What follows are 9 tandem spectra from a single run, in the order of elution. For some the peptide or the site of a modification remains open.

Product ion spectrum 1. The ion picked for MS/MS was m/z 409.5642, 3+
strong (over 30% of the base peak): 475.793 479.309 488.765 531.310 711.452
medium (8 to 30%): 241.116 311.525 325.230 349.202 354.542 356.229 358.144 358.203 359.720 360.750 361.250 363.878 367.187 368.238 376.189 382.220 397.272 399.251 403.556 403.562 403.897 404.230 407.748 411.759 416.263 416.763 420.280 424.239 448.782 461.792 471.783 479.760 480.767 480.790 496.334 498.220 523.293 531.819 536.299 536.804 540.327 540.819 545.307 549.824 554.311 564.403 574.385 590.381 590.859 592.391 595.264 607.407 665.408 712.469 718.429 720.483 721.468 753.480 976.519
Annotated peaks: 356.229: y6^2+; 361.250: y3; 376.189: b6-H2O^2+; 403.562: precursor-H2O^3+; 403.897: precursor-H2O^3+ M+1; 404.230: precursor-H2O^3+ M+2; 411.759: y7-NH3^2+; 420.280: y7^2+; 475.793: y8-H2O^2+; 479.309: internal KPRP; 488.765: b8-H2O^2+; 498.220: b4-H2O; 545.307: b9-H2O^2+; 554.311: b9^2+; 592.391: internal PRPKL; 711.452: y6; 976.519: b8-H2O
Sequences that fit:
- EEEKPRPKLT, 90%
PTMs: none; Error: +3.4 ppm; Intensity explained: 44%; Bonds covered: 4 of 9; Organism: Mus musculus

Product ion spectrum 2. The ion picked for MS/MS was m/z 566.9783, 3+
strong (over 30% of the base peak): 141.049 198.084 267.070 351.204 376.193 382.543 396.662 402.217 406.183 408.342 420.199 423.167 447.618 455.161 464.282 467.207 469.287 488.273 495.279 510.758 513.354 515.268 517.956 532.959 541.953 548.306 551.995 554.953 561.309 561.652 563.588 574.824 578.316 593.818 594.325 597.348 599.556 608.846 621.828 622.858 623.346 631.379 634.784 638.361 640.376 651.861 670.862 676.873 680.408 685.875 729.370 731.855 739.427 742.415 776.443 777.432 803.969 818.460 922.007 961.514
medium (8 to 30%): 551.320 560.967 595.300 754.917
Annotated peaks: 198.084: b2-H2O; 351.204: y3; 464.282: y4; 488.273: y9-NH3^2+; 495.279: y13^3+; 510.758: b9^2+; 551.320: y5; 560.967: precursor-H2O^3+; 561.309: precursor-NH3^3+; 578.316: y10^2+; 621.828: y11^2+; 676.873: y12-H2O^2+; 685.875: y12^2+; 742.415: y13^2+
Sequences that fit:
- SQLKSYGQQKSLKGF, 99%
PTMs: none; Error: +1.8 ppm; Intensity explained: 28%; Bonds covered: 8 of 14; Organism: Mus musculus

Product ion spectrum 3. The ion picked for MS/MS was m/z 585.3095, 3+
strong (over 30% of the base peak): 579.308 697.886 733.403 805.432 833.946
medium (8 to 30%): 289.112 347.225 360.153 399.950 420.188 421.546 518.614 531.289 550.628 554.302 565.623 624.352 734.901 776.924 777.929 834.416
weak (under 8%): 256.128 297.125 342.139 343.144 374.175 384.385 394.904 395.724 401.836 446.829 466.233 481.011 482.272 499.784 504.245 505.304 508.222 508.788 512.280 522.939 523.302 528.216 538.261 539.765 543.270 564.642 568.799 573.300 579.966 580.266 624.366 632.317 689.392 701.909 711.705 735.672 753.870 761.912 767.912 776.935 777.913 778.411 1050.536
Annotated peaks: 289.112: b4; 342.139: b5-H2O; 347.225: y3; 360.153: b5; 482.272: y9^2+; 523.302: y10-NH3^2+; 538.261: b12-H2O^2+; 579.308: precursor-H2O^3+; 624.352: y12^2+; 697.886: y13^2+; 733.403: y14^2+; 767.912: y15-H2O^2+; 776.924: y15^2+; 805.432: y16^2+; 833.946: y17^2+
Sequences that fit:
- SGGSAFGQVKSSVSQIKS, 90%
PTMs: none; Error: +3.4 ppm; Intensity explained: 55%; Bonds covered: 8 of 17

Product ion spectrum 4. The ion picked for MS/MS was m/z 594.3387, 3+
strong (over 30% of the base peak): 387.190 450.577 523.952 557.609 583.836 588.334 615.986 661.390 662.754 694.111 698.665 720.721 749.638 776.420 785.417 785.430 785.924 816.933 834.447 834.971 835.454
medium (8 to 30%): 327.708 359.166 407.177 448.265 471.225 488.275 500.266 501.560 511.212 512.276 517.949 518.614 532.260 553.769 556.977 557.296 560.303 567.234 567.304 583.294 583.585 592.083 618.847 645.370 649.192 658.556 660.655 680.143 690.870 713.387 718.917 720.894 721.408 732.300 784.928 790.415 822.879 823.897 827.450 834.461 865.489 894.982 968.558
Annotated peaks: 588.334: precursor-H2O^3+; 720.894: y12^2+; 776.420: y13-NH3^2+; 784.928: y13^2+; 834.461: y14^2+; 865.489: y7
Sequences that fit:
- LVQQFATKDSKQFLK, 90%
PTMs: none; Error: +3.3 ppm; Intensity explained: 8%; Bonds covered: 4 of 14; Organism: Mus musculus

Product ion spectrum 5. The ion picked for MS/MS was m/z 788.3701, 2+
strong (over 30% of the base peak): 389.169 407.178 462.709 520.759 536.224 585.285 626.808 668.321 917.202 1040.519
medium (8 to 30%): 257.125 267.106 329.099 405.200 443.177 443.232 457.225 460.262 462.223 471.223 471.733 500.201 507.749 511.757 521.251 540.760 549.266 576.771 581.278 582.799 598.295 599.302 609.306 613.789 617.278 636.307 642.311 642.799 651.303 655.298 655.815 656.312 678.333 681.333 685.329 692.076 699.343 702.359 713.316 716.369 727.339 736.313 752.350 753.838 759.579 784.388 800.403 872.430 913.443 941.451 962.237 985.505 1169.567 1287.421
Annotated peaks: 257.125: b2; 389.169: y4-H2O; 407.178: y4; 443.232: internal PPFT; 471.223: internal QNVE; 536.224: y5; 581.278: b5-NH3; 598.295: b5; 617.278: y6-H2O; 681.333: b6-H2O; 685.329: internal PPFTQN; 699.343: b6; 941.451: b8; 1040.519: b9; 1169.567: b10
Sequences that fit:
- QQPPFTQNVETTEG, 90%
PTMs: none; Error: +2.8 ppm; Intensity explained: 26%; Bonds covered: 6 of 13; Organism: Mus musculus

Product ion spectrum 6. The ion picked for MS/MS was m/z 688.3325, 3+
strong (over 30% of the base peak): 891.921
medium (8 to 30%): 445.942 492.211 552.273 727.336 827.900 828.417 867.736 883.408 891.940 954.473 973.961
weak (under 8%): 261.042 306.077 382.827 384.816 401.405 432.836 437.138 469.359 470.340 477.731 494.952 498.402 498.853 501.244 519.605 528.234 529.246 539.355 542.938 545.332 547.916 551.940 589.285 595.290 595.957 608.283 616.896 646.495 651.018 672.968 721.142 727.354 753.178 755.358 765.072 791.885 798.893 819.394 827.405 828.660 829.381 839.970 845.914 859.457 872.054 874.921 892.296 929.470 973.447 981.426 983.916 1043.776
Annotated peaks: 477.731: b8^2+; 501.244: a4; 529.246: b4; 608.283: b5-H2O; 727.336: b6; 791.885: b14^2+; 827.405: b15^2+; 883.408: b16-NH3^2+; 891.921: b16^2+; 954.473: b8; 973.447: b17^2+; 981.426: y9
Sequences that fit:
- QERDPTNIKWGEAGAEYV, 90%
PTMs: none; Error: +0.0 ppm; Intensity explained: 32%; Bonds covered: 8 of 17

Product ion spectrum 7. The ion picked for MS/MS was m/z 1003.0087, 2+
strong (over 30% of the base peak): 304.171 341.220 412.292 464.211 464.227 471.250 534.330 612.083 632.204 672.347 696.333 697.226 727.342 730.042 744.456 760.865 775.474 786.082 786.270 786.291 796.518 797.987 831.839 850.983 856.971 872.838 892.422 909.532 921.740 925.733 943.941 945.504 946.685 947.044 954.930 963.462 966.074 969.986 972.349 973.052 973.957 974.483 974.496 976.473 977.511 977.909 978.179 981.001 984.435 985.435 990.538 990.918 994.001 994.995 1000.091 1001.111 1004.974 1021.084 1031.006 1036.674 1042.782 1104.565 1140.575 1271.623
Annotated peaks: 464.211: y4; 534.330: b5-H2O; 727.342: y12^2+; 994.001: precursor-H2O^2+
Sequences that fit:
- EPLVLYNQNLSNRPSFN, 60%
- PAGMTSTRVKPMSAPSRSSG, 15%
More than one peptide fits the precursor and some of the fragments.

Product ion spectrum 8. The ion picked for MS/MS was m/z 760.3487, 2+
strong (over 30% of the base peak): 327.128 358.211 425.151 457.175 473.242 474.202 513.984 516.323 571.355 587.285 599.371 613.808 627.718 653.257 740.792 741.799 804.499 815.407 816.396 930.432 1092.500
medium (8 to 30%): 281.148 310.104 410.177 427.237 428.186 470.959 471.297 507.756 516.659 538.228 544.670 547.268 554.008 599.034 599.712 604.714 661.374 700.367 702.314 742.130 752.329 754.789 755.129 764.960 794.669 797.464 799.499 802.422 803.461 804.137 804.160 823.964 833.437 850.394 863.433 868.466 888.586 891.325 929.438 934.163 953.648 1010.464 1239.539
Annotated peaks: 281.148: y2; 310.104: b3-NH3; 327.128: b3; 358.211: internal PFI; 410.177: y3-H2O; 425.151: internal NYM[Oxidation]; 428.186: y3; 457.175: b4-NH3; 473.242: internal DPFI; 474.202: b4; 587.285: b5; 700.367: internal PFIDLN; 702.314: b6; 815.407: b7; 929.438: b8; 1092.500: b9; 1239.539: b10
Sequences that fit:
- NDPFIDLNYM[Oxidation]VY, 99%
PTMs: oxidation on M10; Error: +8.4 ppm; Intensity explained: 33%; Bonds covered: 8 of 11

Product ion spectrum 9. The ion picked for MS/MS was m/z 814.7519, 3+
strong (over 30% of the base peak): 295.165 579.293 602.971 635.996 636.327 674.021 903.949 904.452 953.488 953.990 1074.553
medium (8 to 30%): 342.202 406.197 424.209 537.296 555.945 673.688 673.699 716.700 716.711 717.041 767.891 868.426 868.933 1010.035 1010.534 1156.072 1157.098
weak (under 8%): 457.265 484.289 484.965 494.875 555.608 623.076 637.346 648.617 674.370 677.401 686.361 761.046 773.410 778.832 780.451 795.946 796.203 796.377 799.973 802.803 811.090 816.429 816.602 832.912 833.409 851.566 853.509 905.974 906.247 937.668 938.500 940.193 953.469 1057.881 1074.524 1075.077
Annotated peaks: 295.165: y2; 342.202: internal VLE; 406.197: y3-H2O; 424.209: y3; 537.296: y4; 579.293: b12-NH3^2+; 636.327: b13^2+; 832.912: b16^2+; 833.409: b16^2+ M+1; 868.426: b17^2+; 868.933: b17^2+ M+1; 903.949: b18^2+; 904.452: b18^2+ M+1; 953.488: b19^2+; 953.990: b19^2+ M+1; 1010.035: b20^2+; 1010.534: b20^2+ M+1; 1074.553: b21^2+; 1156.072: b22^2+
Sequences that fit:
- KGNYAERVGAGAPVYMAAVLEYL, 90%
PTMs: none; Error: -3.0 ppm; Intensity explained: 54%; Bonds covered: 8 of 22

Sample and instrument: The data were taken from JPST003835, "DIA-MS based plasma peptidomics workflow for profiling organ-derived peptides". organism=Mus musculus. Sample conditions: material: muscle; extract: endogenous peptide extract. The peptides were analyzed without enzymatic digestion. The instrument in this experiment was timsTOF HT.